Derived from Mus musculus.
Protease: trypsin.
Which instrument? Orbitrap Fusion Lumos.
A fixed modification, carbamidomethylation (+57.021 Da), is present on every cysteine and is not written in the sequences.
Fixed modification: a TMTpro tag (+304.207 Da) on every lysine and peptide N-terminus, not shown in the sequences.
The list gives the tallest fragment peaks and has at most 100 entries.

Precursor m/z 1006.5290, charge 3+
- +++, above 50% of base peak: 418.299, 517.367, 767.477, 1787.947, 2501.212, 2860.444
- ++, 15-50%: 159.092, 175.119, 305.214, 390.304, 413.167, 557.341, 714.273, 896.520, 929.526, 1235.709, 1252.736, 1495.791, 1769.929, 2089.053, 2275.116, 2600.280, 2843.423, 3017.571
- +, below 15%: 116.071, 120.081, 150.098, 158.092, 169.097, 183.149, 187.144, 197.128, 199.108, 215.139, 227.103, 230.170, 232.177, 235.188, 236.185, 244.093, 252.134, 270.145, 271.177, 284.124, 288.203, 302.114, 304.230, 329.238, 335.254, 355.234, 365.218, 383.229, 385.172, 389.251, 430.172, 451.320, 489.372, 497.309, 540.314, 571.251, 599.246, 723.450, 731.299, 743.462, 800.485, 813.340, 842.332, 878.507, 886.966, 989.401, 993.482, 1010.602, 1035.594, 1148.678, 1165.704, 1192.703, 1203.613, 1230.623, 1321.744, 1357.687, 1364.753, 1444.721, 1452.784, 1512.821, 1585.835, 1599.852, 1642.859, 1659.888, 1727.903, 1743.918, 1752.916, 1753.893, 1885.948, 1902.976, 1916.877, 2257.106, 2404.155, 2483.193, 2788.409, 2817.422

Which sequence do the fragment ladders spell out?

From precursor m/z 1006.5290 and charge 3+, the neutral mass comes to 3016.565 Da.

y ions: C-terminus first, starting mass water plus a proton (19.018):
y1 175.119: +156.101 = R
y2 288.203: +113.084 = L/I
y3 389.251: +101.048 = T
y5 557.341: +168.090 = tentatively A + P, order unknown
y7 767.477: +210.136 = tentatively L/I + P, order unknown
y8 896.520: +129.043 = E
y10 1165.704: +269.184 = tentatively L/I + R, order unknown
y11 1252.736: +87.032 = S
y13 1512.821: +260.085 = tentatively E + M, order unknown
y14 1659.888: +147.067 = F
y15 1787.947: +128.059 = Q
y16 1902.976: +115.029 = D
y17 2089.053: +186.077 = W
y? 2275.116: +186.063 = tentatively W, or A + D, or E + G, order unknown
y? 2404.155: +129.039 = E
y? 2501.212: +97.057 = P
y? 2600.280: +99.068 = V
Taking the last y ion from MH+ leaves 417.29 = L/I with the terminal +304.21

b series, reading in from the N-terminus, initial value a proton (1.007):
b1 418.299: +417.292 = L/I with the terminal +304.21
b2 517.367: +99.068 = V
b4 743.462: +226.095 = tentatively E + P, order unknown
b5 800.485: +57.023 = G
b6 929.526: +129.041 = E
b8 1230.623: +301.097 = tentatively D + W, order unknown

From these steps alone: LVPEGEWDQF[260.085]S[269.184]E[210.136][168.090]TLR. I and L are not distinguished.

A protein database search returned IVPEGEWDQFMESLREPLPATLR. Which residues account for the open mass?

- ME: calculated 260.083, observed 260.085
- LR: calculated 269.185, observed 269.184
- PL: calculated 210.137, observed 210.136
- PA: calculated 168.090, observed 168.090
Peptide mass: 3016.565 Da (calculated).

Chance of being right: 99%
Fragment assignments:
immonium F: 120.081
y_1-NH3: 158.092
immonium W: 159.092
internal-PA: 169.097
y_1: 175.119
internal-TL-CO: 187.144
internal-VP: 197.128
internal-PE-CO: 199.108
internal-TL: 215.139
internal-PE: 227.103
internal-DQ: 244.093
internal-PAT-H2O: 252.134
internal-PAT: 270.145
y_2-NH3: 271.177
internal-PEG: 284.124
y_2: 288.203
internal-WD: 302.114
whole tag: 305.214
internal-LPAT: 383.229
y_3: 389.251
a_1: 390.304
internal-PEGE: 413.167
b_1: 418.299
internal-WDQ: 430.172
a_2: 489.372
b_2: 517.367
y_5-NH3: 540.314
y_5: 557.341
internal-PEGEW: 599.246
internal-PEGEWD: 714.273
b_4: 743.462
y_7: 767.477
b_5: 800.485
y_8-H2O: 878.507
y_8: 896.520
b_6: 929.526
y_9-NH3: 1035.594
y_10-NH3: 1148.678
y_10: 1165.704
b_8: 1230.623
y_11-NH3: 1235.709
y_11: 1252.736
y_12-NH3: 1364.753
y_13-NH3: 1495.791
y_13: 1512.821
y_14-NH3: 1642.859
y_14: 1659.888
y_15-H2O: 1769.929
y_15: 1787.947
y_16-NH3: 1885.948
y_16: 1902.976
y_17: 2089.053
y_19-H2O: 2257.106
y_19: 2275.116
y_20: 2404.155
y_21-H2O: 2483.193
y_21: 2501.212
y_22: 2600.280
parent: 3017.571